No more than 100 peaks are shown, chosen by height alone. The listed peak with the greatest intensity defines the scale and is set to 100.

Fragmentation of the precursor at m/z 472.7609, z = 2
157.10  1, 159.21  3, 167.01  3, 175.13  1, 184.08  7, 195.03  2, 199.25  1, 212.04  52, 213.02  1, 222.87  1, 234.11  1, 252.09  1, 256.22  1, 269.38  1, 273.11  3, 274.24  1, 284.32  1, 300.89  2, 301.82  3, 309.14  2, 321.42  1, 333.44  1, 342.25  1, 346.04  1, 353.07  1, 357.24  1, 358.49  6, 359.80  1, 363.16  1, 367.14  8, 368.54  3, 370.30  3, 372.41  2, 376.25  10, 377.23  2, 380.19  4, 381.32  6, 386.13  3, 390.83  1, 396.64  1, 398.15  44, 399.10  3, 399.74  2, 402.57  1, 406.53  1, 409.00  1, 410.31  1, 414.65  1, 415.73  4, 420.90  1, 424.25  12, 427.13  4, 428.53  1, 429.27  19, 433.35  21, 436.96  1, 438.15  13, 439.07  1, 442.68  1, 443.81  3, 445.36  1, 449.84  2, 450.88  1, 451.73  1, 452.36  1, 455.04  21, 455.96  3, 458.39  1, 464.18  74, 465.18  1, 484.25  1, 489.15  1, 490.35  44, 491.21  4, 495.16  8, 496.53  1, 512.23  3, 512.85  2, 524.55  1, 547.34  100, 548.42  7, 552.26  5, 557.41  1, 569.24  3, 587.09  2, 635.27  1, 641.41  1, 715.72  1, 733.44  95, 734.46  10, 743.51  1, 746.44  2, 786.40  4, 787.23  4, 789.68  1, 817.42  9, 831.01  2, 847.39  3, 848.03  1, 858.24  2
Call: PNWGGGK(tmt) 99%
Mods: a TMT 6/10/11-plex tag on K7 | Formula: C40[13C]4H66N11[15N]O11 | Bonds covered: 6 of 6 | Residues whose order the peaks leave open: none
Peak annotations:
159.21: Imm-W
184.08: a2
195.03: b2-NH3
212.04: b2
370.30: a3
376.25: y1
377.23: y1 M+1
380.19: b3-H2O
398.15: b3
399.10: b3 M+1
424.25: y6^2+
433.35: y2
438.15: b4-NH3
439.07: b4-NH3 M+1
455.04: b4
455.96: b4 M+1
464.18: precursor-H2O^2+
490.35: y3
491.21: y3 M+1
495.16: b5-NH3
512.23: b5
547.34: y4
548.42: y4 M+1
552.26: b6-NH3
569.24: b6
733.44: y5
734.46: y5 M+1
847.39: y6

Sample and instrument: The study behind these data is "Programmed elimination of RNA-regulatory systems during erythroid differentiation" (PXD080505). The study's record names Homo sapiens and Mus musculus. Sample details: material: sorted blood reticulocytes; method: TMT multiplexed, SPS-MS3 with FAIMS; fraction: BPRP fraction 12. Digest: trypsin. The peptide ions were fragmented by CID. Fragments were measured at unit resolution, so match them within 0.5 m/z.